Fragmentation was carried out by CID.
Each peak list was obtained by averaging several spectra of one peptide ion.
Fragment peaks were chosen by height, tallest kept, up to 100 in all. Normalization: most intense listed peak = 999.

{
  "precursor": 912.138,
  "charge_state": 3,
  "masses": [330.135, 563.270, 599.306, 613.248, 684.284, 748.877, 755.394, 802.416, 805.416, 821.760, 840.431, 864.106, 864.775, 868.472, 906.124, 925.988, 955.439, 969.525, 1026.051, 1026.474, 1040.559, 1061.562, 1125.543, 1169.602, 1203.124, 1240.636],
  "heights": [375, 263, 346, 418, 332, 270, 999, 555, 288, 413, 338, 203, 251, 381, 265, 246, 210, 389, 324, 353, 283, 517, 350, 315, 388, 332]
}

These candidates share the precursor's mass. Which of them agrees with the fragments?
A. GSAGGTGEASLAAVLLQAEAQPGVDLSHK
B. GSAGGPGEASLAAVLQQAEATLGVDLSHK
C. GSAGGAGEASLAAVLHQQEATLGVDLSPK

B
The b and y ions that match come to 4 for A, 19 for B and 2 for C.

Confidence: 0.99
Fragment matches: y7 (755.394), y21^2+ (1061.562), b8 (613.248), y9 (969.525), y24^2+ (1203.124), y8 (868.472), b5 (330.135), b13 (1026.474), b14 (1125.543), y5 (599.306), y26^3+ (840.431), y12 (1240.636), b9 (684.284), y20^2+ (1026.051), y11 (1169.602), y15^2+ (805.416), y10 (1040.559), y14^2+ (748.877), prec-H2O^3+ (906.124), y18^2+ (925.988), b12 (955.439), y27^3+ (864.106)